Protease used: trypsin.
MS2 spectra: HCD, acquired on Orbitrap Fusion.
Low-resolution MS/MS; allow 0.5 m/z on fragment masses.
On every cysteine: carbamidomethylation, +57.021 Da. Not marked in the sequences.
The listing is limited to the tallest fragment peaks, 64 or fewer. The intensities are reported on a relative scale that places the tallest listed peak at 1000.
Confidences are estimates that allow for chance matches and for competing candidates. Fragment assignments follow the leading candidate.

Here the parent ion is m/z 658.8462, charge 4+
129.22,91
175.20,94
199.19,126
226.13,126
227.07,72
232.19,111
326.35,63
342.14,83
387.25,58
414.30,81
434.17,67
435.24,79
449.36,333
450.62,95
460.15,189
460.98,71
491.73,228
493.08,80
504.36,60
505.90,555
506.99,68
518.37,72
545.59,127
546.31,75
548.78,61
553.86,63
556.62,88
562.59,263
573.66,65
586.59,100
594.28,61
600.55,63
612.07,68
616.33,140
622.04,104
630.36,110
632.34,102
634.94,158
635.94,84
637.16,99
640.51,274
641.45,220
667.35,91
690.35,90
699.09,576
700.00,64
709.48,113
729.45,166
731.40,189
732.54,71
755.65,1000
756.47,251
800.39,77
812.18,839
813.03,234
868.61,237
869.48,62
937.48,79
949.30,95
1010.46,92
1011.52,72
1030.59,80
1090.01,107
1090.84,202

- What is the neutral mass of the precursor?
  2631.356 Da, i.e. (m/z − 1.00728) × 4.

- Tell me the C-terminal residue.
  Arginine, i.e. R.

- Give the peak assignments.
  175.20: y1, 232.19: y2, 326.35: b3, 449.36: b8(2+), 460.15: y4, 460.98: y4 M+1, 505.90: b9(2+), 562.59: b10(2+), 630.36: y6, 634.94: y12(2+), 699.09: y13(2+), 755.65: y14(2+), 800.39: b14-18(2+), 812.18: y15(2+), 868.61: y16(2+), 1010.46: b9, 1011.52: b9 M+1, 1030.59: b19(2+), 1090.01: y20(2+)

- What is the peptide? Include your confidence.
  #1 STHKPDACLILQRPQGEAGLVEGR - 99%

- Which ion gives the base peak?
  The peak at m/z 755.65 comes from y14(2+), that is, the last 14 residues (LQRPQGEAGLVEGR), charge 2+.